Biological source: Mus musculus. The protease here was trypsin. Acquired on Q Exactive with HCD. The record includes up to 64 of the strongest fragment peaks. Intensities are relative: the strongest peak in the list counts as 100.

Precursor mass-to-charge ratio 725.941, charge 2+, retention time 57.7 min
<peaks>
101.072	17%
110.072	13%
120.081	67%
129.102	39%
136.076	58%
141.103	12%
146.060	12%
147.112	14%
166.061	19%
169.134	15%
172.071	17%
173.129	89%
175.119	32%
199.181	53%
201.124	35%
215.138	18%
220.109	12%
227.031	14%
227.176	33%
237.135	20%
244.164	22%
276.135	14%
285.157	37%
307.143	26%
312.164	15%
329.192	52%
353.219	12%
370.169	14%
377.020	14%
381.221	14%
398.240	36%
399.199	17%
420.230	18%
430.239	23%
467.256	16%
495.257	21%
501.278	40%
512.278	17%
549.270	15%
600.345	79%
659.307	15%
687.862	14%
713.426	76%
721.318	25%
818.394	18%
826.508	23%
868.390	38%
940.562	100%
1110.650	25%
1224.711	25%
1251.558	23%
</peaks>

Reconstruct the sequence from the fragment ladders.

Precursor at m/z 725.941 and 2+, hence neutral mass 1449.867 Da.

y ladder from the C-terminus, baseline water + proton = 19.018:
y1 175.119: +156.101 = R
y3 329.192: +154.073 = possibly G + P
y4 430.239: +101.047 = T
y5 501.278: +71.039 = A
y6 600.345: +99.067 = V
y7 713.426: +113.081 = L/I
y8 826.508: +113.082 = L/I
y9 940.562: +114.054 = N
y11 1110.650: +170.088 = possibly A + V, or G + L/I
y12 1224.711: +114.061 = N
Difference between MH+ and the last y ion: 226.16 = a gap consistent with L/I + L/I

b ladder (N-terminus first), start = proton (1.007):
b2 227.176: +226.169 = a gap consistent with L/I + L/I
b4 398.240: +171.064 = possibly G + N

b 398.240 plus y 1110.650 differs from the neutral mass plus two protons by 57.01 = G
b 398.240 plus y 940.562 differs from the neutral mass plus two protons by 113.08 = L/I

These steps get as far as [226.169 Da]NGLNLLVAT[154.073 Da]R, leaving the gaps open. Mass does not tell L from I, so L stands for either.

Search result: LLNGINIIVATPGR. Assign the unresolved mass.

Gap 226.169 -> LL (226.168)
Gap 154.073 -> PG (154.074)
The whole peptide comes to 1449.867 Da, against 1449.867 measured.

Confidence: near certain
Peaks accounted for: int. NG at 172.071, y(1) at 175.119, a(2) at 199.181, b(2) at 227.176, int. LNG at 285.157, y(3)-NH3 at 312.164, y(3) at 329.192, b(4) at 398.240, int. NGIN at 399.199, y(4) at 430.239, y(5) at 501.278, y(6) at 600.345, y(7) at 713.426, y(8) at 826.508, y(9) at 940.562, y(11) at 1110.650, y(12) at 1224.711